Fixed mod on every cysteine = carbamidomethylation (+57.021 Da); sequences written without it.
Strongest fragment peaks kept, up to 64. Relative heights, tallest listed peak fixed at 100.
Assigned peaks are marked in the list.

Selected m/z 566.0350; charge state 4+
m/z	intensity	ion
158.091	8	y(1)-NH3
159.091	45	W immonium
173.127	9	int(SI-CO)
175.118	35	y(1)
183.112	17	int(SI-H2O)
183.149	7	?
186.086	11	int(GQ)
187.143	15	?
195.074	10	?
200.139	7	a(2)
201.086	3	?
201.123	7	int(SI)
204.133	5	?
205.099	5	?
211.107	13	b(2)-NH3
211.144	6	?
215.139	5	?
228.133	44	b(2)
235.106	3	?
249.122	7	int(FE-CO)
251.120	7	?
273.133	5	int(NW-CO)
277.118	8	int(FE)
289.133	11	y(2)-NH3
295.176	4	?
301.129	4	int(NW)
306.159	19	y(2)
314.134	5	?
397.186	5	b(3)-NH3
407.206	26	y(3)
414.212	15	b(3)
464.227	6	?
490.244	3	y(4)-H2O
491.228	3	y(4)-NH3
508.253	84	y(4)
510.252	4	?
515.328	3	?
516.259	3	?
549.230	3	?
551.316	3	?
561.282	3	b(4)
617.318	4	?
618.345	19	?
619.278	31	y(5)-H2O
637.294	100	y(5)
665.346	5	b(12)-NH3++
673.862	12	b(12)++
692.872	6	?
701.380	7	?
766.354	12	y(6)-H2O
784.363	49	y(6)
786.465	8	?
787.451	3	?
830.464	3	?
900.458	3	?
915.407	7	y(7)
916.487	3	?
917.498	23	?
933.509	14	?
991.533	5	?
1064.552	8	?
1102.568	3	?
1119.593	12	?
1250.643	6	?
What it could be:
  LNWFKKGSSIGQMFETTMR (very high, 99%)
Chemical formula: C101H157N27O28S2
Mass error: -1.1 ppm
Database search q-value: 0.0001

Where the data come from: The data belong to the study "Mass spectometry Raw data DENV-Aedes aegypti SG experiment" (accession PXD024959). Species in the dataset: Aedes aegypti and Dengue virus. The peptides result from digestion with trypsin.